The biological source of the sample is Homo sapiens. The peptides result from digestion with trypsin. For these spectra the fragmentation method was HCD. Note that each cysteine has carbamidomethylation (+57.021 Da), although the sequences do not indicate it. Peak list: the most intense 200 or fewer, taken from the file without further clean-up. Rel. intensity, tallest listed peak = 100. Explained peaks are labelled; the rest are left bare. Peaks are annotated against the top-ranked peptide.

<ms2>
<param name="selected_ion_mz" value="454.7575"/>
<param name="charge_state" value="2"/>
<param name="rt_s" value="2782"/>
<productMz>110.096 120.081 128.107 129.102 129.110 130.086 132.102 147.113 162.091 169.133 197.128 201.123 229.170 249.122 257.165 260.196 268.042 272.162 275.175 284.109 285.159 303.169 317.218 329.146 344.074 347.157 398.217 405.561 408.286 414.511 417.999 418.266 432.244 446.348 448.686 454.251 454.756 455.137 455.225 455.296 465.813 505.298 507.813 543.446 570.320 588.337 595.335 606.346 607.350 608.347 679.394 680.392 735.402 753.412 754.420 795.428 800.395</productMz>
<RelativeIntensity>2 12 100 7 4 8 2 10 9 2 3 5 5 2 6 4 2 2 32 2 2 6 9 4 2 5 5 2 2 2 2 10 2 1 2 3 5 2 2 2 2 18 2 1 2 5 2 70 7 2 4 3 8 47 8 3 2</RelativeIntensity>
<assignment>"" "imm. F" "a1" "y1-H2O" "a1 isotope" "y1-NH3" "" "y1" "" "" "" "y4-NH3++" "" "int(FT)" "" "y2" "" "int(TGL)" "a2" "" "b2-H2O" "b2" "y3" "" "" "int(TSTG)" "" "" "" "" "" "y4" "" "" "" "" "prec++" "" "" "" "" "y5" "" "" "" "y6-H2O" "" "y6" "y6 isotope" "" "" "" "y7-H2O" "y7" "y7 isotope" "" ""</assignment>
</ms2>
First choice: (ac)-LFTSTGLK (prob. 0.99)
Modifications: acetylation on the N-terminus
Formula: C42H69N9O13
Precursor error: -1.1 ppm
Intensity explained: 82%
Species: Homo sapiens